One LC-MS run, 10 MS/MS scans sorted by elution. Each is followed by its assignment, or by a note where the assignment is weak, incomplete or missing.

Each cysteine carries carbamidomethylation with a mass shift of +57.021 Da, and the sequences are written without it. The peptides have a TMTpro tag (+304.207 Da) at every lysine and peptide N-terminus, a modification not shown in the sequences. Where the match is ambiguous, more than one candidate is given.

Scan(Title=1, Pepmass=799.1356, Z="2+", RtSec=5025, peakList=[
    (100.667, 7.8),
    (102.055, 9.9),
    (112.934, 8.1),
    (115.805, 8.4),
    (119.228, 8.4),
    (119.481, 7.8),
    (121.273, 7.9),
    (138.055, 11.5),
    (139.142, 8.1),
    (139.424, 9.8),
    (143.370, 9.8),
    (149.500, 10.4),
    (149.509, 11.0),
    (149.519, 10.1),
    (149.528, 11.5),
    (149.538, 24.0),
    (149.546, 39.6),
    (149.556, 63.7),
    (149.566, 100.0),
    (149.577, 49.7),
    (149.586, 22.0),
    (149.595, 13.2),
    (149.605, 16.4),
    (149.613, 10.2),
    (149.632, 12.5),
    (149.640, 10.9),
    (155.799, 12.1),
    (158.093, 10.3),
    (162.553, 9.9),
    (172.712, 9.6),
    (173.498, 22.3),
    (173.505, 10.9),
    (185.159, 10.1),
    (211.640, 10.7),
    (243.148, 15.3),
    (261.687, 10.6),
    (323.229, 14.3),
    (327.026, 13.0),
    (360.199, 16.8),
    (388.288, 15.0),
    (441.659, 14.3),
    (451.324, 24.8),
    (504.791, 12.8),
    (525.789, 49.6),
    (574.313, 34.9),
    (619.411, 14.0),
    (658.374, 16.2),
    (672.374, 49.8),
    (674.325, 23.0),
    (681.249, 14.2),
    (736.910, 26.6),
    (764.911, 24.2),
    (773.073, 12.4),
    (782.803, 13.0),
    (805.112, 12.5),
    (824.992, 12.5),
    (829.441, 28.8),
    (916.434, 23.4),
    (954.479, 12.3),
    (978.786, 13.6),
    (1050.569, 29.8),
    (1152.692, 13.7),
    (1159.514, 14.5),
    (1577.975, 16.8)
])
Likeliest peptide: unassigned

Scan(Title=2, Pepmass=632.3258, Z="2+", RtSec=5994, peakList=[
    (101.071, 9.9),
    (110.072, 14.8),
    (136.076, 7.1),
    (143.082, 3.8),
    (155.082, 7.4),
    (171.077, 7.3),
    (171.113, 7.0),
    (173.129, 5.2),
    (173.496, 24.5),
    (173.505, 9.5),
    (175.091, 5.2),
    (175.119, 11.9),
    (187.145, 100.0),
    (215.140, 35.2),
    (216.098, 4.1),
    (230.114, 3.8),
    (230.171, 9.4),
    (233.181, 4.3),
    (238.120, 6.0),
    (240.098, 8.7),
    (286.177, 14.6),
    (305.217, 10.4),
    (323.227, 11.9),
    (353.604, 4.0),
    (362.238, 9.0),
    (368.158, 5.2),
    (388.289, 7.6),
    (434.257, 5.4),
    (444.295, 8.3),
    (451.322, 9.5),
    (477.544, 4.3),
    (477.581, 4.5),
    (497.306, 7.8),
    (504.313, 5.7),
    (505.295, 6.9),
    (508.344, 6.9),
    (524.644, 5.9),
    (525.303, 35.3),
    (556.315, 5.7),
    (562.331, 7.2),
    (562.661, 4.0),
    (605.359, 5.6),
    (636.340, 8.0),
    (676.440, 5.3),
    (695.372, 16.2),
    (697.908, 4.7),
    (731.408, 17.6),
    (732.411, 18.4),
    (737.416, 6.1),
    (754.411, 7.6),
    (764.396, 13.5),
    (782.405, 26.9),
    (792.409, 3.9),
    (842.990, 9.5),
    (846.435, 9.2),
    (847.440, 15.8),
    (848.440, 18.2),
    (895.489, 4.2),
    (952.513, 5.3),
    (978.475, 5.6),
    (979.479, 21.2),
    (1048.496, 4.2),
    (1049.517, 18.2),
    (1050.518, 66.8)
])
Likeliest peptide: none found

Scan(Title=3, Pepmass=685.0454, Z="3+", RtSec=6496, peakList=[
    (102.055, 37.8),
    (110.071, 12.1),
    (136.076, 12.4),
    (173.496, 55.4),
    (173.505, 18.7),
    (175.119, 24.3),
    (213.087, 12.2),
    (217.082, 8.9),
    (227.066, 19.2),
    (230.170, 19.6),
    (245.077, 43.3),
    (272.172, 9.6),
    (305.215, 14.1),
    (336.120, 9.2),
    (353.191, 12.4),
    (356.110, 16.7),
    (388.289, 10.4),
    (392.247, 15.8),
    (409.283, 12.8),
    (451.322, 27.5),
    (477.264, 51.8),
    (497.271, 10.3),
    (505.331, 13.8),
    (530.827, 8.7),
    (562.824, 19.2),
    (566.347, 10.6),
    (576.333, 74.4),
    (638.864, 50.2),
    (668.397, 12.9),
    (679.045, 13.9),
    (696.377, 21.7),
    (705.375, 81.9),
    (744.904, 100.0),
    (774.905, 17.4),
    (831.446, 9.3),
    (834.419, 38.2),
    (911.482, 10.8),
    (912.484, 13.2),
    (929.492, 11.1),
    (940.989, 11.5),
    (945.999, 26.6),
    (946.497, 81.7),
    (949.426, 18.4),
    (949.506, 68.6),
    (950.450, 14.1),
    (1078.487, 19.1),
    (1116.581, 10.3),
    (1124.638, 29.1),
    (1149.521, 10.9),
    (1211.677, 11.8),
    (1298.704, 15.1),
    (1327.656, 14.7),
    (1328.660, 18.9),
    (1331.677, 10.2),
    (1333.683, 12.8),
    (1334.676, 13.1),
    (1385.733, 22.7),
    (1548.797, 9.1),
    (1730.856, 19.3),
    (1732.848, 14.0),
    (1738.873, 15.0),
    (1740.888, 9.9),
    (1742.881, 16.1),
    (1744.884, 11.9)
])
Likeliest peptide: SPSEHSKDMGITR
Estimated confidence: uncertain, 50%
Peak identities: 102.055 [Imm-E], 110.071 [Imm-H], 175.119 [y1], 305.215 [cleaved tag], 392.247 [b1], 562.824 [y7 2+], 576.333 [b3], 705.375 [b4], 1124.638 [y7], 1211.677 [y8]

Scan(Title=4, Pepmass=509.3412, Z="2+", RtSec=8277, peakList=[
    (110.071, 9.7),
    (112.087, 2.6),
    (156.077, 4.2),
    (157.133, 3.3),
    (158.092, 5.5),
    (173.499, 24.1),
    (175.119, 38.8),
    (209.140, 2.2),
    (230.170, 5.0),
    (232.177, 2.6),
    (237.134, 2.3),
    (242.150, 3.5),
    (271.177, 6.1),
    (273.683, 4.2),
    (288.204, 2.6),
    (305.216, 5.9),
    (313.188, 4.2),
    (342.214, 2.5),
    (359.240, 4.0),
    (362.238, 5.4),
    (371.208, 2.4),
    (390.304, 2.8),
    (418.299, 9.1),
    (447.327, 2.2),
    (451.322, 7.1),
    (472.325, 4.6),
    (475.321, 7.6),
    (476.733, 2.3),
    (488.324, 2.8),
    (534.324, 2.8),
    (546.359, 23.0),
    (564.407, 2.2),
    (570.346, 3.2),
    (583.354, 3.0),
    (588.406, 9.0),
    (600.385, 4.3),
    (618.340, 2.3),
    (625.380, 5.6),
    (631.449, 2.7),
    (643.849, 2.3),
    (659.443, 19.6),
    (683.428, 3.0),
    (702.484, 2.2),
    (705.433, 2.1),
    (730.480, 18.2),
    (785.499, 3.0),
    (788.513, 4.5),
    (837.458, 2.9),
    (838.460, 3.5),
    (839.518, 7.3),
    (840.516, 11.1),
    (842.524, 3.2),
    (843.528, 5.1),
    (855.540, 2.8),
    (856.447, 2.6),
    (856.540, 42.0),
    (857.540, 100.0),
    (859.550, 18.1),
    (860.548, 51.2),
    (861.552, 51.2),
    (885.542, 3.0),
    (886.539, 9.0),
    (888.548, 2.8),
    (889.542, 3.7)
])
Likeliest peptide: LGALAIR
Estimated confidence: probable, 95%
Cleavages seen: 6 of 6
Protein match: Prolyl-tRNA synthetase associated domain-containing protein 1 (Prorsd1, Q9D820)
Peak identities: 112.087 [Imm-R-NH3], 158.092 [y1-NH3], 175.119 [y1], 242.150 [int GAL], 271.177 [y2-NH3], 288.204 [y2], 305.216 [cleaved tag], 313.188 [int GALA], 342.214 [y3-NH3], 359.240 [y3], 390.304 [a1], 418.299 [b1], 447.327 [a2], 472.325 [y4], 475.321 [b2], 546.359 [b3], 583.354 [y6-NH3], 600.385 [y6], 631.449 [a4], 659.443 [b4], 702.484 [a5], 730.480 [b5]

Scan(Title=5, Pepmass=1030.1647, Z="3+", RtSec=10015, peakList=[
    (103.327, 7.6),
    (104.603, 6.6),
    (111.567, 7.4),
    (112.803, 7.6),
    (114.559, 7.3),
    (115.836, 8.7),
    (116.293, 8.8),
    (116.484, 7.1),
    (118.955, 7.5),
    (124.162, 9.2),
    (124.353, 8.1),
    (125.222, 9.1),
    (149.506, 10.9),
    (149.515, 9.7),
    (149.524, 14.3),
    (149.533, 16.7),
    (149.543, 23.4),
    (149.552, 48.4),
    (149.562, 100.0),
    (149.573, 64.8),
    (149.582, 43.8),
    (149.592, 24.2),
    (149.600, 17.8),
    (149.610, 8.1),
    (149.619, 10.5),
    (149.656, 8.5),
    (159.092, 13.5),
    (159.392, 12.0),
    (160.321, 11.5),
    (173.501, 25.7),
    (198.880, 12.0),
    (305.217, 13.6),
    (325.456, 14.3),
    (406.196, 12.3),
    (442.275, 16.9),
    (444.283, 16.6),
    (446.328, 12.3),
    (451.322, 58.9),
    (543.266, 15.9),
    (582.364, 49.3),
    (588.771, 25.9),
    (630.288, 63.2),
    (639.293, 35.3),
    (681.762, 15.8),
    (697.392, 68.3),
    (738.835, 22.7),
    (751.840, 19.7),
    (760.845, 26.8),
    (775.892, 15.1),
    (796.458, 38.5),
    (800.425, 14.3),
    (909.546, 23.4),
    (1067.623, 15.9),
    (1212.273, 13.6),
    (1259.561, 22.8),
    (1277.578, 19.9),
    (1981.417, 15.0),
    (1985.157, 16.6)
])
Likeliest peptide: none found

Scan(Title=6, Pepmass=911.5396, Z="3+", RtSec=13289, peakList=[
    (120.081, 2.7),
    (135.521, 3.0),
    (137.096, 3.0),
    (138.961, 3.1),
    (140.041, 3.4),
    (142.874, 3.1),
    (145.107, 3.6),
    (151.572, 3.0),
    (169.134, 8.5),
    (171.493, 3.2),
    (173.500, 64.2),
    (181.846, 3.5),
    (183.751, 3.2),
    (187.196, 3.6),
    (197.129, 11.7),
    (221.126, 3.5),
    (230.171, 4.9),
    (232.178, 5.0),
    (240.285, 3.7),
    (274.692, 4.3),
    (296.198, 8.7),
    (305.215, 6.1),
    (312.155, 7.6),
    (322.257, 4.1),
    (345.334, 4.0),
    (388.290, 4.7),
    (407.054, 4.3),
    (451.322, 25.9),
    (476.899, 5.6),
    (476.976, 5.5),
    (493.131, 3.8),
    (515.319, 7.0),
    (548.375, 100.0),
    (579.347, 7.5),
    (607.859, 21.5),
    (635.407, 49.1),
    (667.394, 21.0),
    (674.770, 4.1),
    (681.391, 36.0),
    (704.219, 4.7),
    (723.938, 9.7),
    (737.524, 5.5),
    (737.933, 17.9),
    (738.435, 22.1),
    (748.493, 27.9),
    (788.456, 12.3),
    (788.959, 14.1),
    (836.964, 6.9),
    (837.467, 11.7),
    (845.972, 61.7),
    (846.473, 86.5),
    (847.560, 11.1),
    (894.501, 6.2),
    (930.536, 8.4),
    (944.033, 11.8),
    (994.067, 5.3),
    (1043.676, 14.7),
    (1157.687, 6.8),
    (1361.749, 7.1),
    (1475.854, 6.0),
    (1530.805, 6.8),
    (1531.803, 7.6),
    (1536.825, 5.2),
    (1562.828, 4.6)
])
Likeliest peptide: QSLPASIRPRLSTGSELSPK
Estimated confidence: favoured, 75%
Peak identities: 274.692 [y2 2+], 305.215 [cleaved tag], 451.322 [y1], 548.375 [y2], 579.347 [b8 2+], 635.407 [y3], 738.435 [y18 3+], 748.493 [y4], 788.456 [y12 2+], 788.959 [y12 2+ M+1], 1157.687 [b8]

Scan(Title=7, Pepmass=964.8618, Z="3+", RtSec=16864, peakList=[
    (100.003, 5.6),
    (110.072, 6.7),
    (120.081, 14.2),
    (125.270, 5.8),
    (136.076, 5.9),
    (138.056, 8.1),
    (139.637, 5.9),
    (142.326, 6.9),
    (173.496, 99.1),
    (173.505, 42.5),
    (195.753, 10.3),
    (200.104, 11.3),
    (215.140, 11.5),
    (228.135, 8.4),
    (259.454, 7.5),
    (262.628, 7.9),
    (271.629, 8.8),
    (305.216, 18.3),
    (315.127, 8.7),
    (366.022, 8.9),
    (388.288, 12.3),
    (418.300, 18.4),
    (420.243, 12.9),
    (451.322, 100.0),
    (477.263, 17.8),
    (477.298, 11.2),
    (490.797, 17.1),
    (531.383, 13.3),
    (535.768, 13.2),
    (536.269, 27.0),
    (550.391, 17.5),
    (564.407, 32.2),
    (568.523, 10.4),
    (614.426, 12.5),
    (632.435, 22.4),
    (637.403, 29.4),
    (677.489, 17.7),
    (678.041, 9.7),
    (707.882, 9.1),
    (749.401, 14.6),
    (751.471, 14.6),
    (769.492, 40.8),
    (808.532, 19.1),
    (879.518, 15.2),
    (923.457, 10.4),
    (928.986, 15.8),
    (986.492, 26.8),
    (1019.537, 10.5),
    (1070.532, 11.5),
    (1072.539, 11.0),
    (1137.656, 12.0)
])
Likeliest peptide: unidentified

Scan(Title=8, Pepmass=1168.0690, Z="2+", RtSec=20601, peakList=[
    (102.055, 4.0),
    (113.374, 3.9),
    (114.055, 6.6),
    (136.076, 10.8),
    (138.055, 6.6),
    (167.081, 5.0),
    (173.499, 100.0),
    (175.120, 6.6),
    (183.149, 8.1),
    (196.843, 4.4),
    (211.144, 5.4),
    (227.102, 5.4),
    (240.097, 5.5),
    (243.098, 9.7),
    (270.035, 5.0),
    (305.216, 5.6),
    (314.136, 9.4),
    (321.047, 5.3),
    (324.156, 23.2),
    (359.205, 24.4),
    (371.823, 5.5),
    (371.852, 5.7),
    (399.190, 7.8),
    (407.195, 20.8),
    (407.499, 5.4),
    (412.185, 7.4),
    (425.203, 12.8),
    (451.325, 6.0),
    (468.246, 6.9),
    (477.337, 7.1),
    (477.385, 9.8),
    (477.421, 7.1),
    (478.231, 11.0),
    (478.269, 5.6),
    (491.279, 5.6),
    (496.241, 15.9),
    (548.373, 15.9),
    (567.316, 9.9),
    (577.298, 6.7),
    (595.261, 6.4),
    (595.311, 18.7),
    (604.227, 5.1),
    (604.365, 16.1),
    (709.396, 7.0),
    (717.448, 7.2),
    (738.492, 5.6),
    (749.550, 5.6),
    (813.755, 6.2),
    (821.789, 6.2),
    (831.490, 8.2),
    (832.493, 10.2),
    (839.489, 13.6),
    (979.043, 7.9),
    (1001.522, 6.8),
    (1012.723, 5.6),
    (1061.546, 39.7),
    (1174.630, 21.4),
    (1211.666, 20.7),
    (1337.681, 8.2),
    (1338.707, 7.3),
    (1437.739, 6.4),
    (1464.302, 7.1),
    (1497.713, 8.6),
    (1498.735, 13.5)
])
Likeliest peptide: GEIIDNDM(+15.99)EDEFYLRR
Estimated confidence: uncertain, 45%
Peak identities: 102.055 [Imm-E], 136.076 [Imm-Y], 175.120 [y1], 305.216 [cleaved tag], 491.279 [b2], 604.365 [b3], 717.448 [b4], 1061.546 [b7]

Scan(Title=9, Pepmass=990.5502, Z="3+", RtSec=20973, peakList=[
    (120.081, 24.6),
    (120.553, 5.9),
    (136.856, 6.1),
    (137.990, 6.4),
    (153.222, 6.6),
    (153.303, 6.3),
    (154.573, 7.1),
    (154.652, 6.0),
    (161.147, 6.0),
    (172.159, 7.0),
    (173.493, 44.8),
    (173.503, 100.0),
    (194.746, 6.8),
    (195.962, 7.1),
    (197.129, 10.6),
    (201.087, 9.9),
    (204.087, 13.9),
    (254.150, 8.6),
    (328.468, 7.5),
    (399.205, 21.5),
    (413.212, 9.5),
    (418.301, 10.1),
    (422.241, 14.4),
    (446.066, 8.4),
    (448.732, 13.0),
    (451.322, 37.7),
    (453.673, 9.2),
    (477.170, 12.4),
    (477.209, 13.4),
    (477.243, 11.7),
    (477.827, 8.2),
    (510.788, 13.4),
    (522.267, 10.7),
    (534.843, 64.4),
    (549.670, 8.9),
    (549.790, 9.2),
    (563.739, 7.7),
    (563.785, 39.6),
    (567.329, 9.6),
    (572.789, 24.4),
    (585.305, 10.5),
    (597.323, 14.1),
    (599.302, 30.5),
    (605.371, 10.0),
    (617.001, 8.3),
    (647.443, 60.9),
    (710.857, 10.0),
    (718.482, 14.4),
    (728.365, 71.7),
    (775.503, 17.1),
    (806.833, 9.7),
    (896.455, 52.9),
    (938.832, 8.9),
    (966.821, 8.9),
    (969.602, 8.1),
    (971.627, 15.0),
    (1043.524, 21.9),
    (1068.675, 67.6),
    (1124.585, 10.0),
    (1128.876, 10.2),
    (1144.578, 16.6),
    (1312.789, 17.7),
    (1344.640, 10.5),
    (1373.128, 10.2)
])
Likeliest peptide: not identified

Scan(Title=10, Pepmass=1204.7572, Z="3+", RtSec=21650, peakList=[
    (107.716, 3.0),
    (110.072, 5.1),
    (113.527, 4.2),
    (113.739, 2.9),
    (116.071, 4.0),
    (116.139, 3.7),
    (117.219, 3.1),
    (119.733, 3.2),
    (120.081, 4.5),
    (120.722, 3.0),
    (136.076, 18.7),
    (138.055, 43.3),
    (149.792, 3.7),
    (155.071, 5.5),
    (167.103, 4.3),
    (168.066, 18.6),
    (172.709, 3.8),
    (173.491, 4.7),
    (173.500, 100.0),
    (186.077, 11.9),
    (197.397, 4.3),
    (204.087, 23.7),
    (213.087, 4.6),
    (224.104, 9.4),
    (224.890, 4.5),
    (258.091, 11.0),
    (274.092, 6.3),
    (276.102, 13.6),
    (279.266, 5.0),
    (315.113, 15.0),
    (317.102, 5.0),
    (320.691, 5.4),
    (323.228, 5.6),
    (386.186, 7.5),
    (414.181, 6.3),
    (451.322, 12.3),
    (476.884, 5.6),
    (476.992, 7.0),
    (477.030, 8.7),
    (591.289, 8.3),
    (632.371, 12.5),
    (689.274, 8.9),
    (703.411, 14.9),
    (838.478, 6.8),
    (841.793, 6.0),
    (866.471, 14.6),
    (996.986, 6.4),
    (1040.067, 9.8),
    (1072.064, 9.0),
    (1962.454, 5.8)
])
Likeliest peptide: unidentified

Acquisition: The specimen is from Mus musculus. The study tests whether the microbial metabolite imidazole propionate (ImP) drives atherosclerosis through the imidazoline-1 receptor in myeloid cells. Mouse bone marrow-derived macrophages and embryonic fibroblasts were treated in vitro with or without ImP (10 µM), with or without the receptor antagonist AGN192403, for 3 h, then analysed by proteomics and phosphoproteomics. Proteins were digested with trypsin. For these measurements the instrument was Orbitrap Fusion and fragmentation was done by HCD.